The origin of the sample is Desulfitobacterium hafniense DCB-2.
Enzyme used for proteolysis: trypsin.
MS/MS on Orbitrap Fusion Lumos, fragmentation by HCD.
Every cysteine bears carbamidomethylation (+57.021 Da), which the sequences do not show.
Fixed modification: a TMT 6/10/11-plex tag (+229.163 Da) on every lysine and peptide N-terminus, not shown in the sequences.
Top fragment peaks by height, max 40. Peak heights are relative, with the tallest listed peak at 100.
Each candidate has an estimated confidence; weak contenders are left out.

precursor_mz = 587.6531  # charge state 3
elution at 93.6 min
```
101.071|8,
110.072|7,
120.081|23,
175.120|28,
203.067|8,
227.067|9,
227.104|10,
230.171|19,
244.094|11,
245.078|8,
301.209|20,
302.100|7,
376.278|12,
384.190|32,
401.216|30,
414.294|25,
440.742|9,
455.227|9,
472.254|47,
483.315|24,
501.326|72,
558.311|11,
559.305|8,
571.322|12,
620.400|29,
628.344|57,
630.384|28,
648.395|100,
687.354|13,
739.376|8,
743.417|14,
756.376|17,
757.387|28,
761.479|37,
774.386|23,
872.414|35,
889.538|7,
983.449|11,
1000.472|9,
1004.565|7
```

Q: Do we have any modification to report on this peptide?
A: Yes, it has deamidation on Q8.

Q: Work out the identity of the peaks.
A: y1 175.120, y3 401.216, y4 472.254, y5 571.322, y6 628.344, y7 757.387, y8 872.414, y9 1000.472, b1 301.209, b2 414.294, b3 501.326, b4 648.395, b5 761.479, b6 889.538, b7 1004.565, y3-NH3 384.190, y4-NH3 455.227, y7-H2O 739.376, y9-NH3 983.449, b3-H2O 483.315, b4-H2O 630.384, a4 620.400, int PE 227.104, int QD 244.094, int DQ[Deamidated] 245.078, int DQ[Deamidated]G 302.100, imm(Q) 101.071, imm(F) 120.081, tag ion 230.171

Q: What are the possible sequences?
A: AISFLQDQ[Deamidated]GVAPER (99%)